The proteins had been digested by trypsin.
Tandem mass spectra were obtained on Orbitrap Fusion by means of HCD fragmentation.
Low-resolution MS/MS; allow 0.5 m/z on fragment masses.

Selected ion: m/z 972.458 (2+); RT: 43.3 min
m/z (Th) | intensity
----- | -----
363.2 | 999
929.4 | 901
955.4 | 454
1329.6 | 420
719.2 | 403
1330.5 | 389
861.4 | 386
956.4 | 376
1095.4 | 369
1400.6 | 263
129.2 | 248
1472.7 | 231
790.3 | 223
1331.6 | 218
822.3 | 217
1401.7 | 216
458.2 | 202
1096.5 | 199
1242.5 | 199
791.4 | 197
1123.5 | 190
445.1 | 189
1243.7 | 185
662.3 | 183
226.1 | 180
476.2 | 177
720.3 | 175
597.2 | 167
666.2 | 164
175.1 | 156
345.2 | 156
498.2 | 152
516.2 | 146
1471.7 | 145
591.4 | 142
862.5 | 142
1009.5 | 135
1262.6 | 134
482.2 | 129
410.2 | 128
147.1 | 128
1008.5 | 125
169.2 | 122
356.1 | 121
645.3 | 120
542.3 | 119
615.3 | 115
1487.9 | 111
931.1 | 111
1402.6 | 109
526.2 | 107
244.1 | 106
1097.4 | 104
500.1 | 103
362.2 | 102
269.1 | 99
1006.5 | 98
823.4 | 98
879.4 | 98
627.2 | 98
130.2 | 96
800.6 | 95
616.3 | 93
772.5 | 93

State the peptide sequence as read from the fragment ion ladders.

Neutral mass 1942.901 Da (precursor m/z 972.458, 2+).

y-ion series, C-terminus onward, starting at 19.018 (water plus a proton):
y1 147.1: +128.1 = K/Q
y3 362.2: +215.1 = a gap that fits K/Q + S, or N + T (order open)
y4 476.2: +114.0 = N
y5 591.4: +115.2 = D
y6 662.3: +70.9 = A
y7 719.2: +56.9 = G
y8 790.3: +71.1 = A
y9 861.4: +71.1 = A
y10 1008.5: +147.1 = F
y11 1095.4: +86.9 = S
y12 1242.5: +147.1 = F
y13 1329.6: +87.1 = S
y14 1400.6: +71.0 = A
y15 1471.7: +71.1 = A
Interval from the last y ion to the full peptide (MH+): 472.2 = an unassigned stretch

b series read N-terminus first; origin at a proton (1.007):
b ion 244.1: +243.1 = a gap that fits D + K/Q, or E + N, or G + W, or R + S (order open)
b ion 345.2: +101.1 = T
b ion 615.3: +270.1 = a gap that fits N + R (order open)

From b 345.2, y 1471.7 and the neutral mass: 128.0 = K/Q

These singly charged ions give only part of the sequence: (243.1 Da)T(K/Q)AASFSFAAGADN(215.1 Da)(K/Q).

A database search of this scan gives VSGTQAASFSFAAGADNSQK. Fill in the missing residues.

243.1: VSG, 243.122 by calculation
215.1: SQ, 215.091 by calculation
Peptide mass: 1942.902 Da (calculated).

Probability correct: 0.99
What each peak is: 147.1 y1; 362.2 y3; 476.2 y4; 591.4 y5; 662.3 y6; 719.2 y7; 790.3 y8; 861.4 y9; 1008.5 y10; 1095.4 y11; 1242.5 y12; 1329.6 y13; 1400.6 y14; 1471.7 y15; 800.6 y16^2; 879.4 y18^2; 244.1 b3; 345.2 b4; 615.3 b7; 458.2 y4-18; 645.3 y6-17; 226.1 b3-18; 526.2 b6-18; 597.2 b7-18; 516.2 a6; 720.3 y7 isotope; 862.5 y9 isotope; 1096.5 y11 isotope; 1243.7 y12 isotope; 1330.5 y13 isotope; 1401.7 y14 isotope